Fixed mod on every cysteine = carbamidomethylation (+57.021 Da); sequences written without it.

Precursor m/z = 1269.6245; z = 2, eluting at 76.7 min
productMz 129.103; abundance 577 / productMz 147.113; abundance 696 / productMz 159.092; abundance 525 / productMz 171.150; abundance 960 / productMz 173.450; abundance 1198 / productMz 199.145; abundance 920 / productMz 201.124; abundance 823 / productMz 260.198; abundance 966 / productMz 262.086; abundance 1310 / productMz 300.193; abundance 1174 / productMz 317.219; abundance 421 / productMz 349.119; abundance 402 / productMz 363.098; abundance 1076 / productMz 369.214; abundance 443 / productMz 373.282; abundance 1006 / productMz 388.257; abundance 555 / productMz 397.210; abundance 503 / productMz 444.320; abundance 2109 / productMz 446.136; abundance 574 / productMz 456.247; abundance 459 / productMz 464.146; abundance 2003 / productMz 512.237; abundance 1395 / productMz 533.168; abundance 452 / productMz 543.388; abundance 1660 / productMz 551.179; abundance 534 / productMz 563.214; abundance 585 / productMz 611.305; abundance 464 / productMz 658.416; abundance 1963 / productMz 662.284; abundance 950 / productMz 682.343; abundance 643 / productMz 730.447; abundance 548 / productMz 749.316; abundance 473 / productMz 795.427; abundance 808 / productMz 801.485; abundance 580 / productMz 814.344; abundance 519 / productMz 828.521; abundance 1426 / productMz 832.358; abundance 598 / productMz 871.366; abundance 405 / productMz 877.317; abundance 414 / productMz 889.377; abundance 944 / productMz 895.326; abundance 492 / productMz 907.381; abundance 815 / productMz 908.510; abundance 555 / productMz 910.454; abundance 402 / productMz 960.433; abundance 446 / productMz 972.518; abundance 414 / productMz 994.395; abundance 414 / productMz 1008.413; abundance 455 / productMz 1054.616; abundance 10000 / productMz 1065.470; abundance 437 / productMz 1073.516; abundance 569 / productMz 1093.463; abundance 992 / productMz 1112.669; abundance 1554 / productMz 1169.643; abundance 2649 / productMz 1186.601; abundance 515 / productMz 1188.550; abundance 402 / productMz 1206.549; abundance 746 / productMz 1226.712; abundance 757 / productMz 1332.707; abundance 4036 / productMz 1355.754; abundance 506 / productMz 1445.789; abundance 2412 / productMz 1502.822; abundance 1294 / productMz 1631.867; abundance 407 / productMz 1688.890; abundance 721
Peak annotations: y1 at 147.113, y2 at 260.198, y3 at 373.282, y4 at 444.320, y5 at 543.388, y6 at 658.416, y8 at 828.521, y10 at 1054.616, y11 at 1169.643, y12 at 1332.707, y13 at 1445.789, y14 at 1631.867, y15 at 1688.890, b2 at 199.145, b3 at 300.193, b6 at 662.284, b7 at 749.316, b9 at 907.381, b10 at 1093.463, b11 at 1206.549, y1-H2O at 129.103, b8-H2O at 832.358, b9-H2O at 889.377, a2 at 171.150, a10 at 1065.470, VT internal at 201.124, TC internal at 262.086, TCS internal at 349.119, CSD internal at 363.098, PEGI internal at 397.210, TCSD internal at 464.146, PEGID internal at 512.237, PEGIDV internal at 611.305, imm. W at 159.092
Peptide: VVTCSDSTGWIYDPEGIDVALLK, very high, 99%
PTMs: only the fixed ones; Monoisotopic mass: 2537.2360 Da; Precursor error: -0.6 ppm; Neutral mass: 2537.234 Da

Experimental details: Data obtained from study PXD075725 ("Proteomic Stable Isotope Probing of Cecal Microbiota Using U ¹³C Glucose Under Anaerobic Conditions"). Proteins extracted from anaerobic cultures, FASP trypsin digestion (30 kDa filters), desalted; 1 µg peptides on XSelect CSH C18 nanoLC, 90 min gradient, Orbitrap Fusion DDA, HCD MS2 at 30,000 resolution, 5 m/z isolation window. Conditions of this sample: organism: mouse cecal microbiota; treatment: 100% U-13C glucose labelling; medium: deoxygenated M9 medium with 0.3 g/L sodium thioglycolate; setting: anaerobic incubation. Digestion protease: trypsin. Fragmentation by HCD; spectra measured on Orbitrap Fusion Lumos.